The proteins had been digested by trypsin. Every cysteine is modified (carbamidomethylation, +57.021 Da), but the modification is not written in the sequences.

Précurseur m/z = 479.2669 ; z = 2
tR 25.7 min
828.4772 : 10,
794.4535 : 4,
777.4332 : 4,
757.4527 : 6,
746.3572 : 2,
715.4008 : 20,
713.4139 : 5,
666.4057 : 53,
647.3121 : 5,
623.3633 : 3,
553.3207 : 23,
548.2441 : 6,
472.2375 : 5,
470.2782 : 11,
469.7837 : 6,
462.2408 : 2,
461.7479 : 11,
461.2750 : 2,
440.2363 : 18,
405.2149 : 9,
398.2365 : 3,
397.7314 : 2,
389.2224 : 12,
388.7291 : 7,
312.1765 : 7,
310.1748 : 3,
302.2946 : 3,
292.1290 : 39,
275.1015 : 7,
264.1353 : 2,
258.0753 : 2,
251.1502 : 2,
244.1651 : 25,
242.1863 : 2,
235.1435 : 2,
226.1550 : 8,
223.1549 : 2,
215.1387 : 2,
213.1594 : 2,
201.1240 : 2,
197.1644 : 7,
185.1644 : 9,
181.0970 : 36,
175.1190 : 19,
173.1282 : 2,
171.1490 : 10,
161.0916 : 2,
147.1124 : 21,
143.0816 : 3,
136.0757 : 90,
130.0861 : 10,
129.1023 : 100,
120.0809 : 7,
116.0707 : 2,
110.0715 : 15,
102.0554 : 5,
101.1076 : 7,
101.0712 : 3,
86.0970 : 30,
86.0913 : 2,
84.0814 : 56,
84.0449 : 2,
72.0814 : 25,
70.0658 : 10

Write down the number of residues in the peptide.
Peptide length = 7 residues.

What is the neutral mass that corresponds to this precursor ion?
956.519 Da, the result of (m/z minus 1.00728) times 2.

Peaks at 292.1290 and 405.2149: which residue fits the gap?
The separation is 113.0859, consistent with leucine or isoleucine (L/I) at residue mass 113.0841.

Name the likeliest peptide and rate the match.
#1 YQLIQHR (very strong)

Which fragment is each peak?
175.1190 is y1 | 312.1765 is y2 | 440.2363 is y3 | 553.3207 is y4 | 666.4057 is y5 | 794.4535 is y6 | 397.7314 is y6(2+) | 292.1290 is b2 | 405.2149 is b3 | 777.4332 is y6-17 | 389.2224 is y6-17(2+) | 275.1015 is b2-17 | 264.1353 is a2 | 84.0449 is immonium Q-17 | 86.0970 is immonium L/I | 101.0712 is immonium Q | 110.0715 is immonium H | 136.0757 is immonium Y

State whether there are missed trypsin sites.
Zero missed sites.

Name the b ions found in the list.
b2 and b3.